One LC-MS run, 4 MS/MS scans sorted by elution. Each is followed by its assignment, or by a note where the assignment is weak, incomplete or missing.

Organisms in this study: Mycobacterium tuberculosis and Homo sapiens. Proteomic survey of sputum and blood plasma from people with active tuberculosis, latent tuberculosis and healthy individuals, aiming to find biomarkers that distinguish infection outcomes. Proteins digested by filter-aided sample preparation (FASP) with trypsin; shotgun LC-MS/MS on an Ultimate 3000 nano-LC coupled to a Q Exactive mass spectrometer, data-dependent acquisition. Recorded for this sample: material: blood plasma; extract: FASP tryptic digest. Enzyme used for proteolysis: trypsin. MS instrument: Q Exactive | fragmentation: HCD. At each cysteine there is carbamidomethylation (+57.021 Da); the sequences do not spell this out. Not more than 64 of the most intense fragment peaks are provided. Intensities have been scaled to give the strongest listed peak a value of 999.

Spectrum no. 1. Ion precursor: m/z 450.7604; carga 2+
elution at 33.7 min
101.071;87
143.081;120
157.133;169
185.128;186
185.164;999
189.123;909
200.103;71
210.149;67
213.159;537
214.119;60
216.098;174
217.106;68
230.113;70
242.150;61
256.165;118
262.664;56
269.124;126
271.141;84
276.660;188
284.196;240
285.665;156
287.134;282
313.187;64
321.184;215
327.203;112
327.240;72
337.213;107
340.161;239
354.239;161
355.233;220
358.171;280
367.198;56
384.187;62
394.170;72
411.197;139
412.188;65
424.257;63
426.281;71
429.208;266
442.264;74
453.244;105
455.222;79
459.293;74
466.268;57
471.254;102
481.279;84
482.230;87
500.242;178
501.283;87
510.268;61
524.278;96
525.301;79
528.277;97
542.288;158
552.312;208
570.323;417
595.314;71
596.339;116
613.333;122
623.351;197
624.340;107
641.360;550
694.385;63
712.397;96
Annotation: -
Candidate: unassigned

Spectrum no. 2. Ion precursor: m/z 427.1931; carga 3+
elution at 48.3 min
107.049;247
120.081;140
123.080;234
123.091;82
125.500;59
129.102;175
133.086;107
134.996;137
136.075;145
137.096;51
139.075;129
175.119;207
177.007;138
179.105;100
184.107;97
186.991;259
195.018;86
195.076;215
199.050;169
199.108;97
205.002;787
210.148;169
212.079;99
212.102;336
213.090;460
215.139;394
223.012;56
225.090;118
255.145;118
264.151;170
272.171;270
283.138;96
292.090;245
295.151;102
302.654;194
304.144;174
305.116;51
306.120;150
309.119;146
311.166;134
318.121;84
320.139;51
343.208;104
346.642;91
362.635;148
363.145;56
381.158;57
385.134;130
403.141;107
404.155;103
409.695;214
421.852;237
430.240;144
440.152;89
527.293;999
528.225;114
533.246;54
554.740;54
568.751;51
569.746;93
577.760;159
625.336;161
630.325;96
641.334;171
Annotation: -
Candidate: none found

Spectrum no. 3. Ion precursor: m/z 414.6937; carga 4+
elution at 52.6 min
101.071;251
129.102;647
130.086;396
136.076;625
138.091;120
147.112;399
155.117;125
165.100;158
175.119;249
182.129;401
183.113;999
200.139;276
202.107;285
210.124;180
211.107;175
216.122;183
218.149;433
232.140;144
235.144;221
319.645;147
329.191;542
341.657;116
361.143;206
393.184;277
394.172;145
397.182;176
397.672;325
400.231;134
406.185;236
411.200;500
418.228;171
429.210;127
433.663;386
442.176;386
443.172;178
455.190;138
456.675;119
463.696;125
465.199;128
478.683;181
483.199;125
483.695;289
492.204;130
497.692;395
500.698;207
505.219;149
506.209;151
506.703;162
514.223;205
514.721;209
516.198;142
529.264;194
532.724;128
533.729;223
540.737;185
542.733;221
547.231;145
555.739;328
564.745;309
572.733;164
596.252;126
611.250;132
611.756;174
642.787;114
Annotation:
147.112	y1
218.149	y2
418.228	y4
463.696	y8(2+)
514.223	y9(2+)
564.745	y10(2+)
642.787	y12(2+)
429.210	b5
129.102	y1-18
130.086	y1-17
529.264	y5-17
455.190	y8-17(2+)
505.219	y9-18(2+)
555.739	y10-18(2+)
210.124	b2-18
211.107	b2-17
411.200	b5-18
101.071	a1
200.139	a2
514.721	y9(2+)+i
Candidate: QVGSGVTTDQVQAEAK with a calcium ion in place of two protons (+37.947 Da) (unlocalised)
Match probability: 90%
Could also be: -

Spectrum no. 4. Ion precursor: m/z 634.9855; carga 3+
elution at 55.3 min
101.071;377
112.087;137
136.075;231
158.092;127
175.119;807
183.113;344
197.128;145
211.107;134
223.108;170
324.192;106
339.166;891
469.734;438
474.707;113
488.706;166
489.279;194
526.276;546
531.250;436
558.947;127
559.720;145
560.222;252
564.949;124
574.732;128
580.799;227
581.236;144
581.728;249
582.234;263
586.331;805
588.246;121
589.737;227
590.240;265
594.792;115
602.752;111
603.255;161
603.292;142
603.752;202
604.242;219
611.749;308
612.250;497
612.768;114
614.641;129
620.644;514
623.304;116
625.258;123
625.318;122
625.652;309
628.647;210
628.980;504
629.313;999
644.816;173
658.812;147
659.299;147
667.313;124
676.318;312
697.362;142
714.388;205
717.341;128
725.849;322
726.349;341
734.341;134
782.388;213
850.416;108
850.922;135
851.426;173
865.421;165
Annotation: -
Candidate: unknown